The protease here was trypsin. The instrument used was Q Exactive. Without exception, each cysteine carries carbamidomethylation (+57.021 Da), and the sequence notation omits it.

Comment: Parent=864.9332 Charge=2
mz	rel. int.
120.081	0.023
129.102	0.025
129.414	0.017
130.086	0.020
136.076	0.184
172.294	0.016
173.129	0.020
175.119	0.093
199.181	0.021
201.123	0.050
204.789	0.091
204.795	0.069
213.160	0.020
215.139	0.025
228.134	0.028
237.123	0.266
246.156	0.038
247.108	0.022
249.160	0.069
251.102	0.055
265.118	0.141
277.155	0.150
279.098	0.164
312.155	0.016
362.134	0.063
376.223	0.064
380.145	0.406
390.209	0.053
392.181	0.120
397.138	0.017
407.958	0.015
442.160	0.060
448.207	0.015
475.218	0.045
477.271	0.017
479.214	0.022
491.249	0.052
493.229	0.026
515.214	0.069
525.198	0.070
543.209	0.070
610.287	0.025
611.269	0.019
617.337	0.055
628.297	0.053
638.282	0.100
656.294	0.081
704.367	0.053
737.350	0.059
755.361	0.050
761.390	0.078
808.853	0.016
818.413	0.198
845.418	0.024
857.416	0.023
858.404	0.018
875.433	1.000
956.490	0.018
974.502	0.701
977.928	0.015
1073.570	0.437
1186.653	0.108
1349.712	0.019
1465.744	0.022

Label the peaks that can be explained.
136.076 [Imm-Y], 175.119 [y(1)], 213.160 [int(LV)], 228.134 [int(GGL)], 237.123 [a(2)], 246.156 [y(2)], 247.108 [b(2)-18], 249.160 [int(YL-28)], 251.102 [int(YD-28)], 265.118 [b(2)], 277.155 [int(YL)], 279.098 [int(YD)], 362.134 [b(3)-18], 376.223 [int(YLV)], 380.145 [b(3)], 390.209 [y(4)], 392.181 [int(DYL)], 442.160 [int(YDY)], 491.249 [int(DYLV)], 515.214 [a(4)], 525.198 [b(4)-18], 543.209 [b(4)], 617.337 [y(7)], 628.297 [a(5)], 638.282 [b(5)-18], 656.294 [b(5)], 704.367 [y(8)], 737.350 [b(6)-18], 755.361 [b(6)], 761.390 [y(9)], 818.413 [y(10)], 857.416 [y(11)-18], 858.404 [y(11)-17], 875.433 [y(11)], 956.490 [y(12)-18], 974.502 [y(12)], 1073.570 [y(13)], 1186.653 [y(14)], 1349.712 [y(15)]

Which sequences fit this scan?
TYDYLVVGGGSGGLGSAR [very strong, 99%]

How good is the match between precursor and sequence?
Theory gives m/z 864.9312; the error is then +2.3 ppm.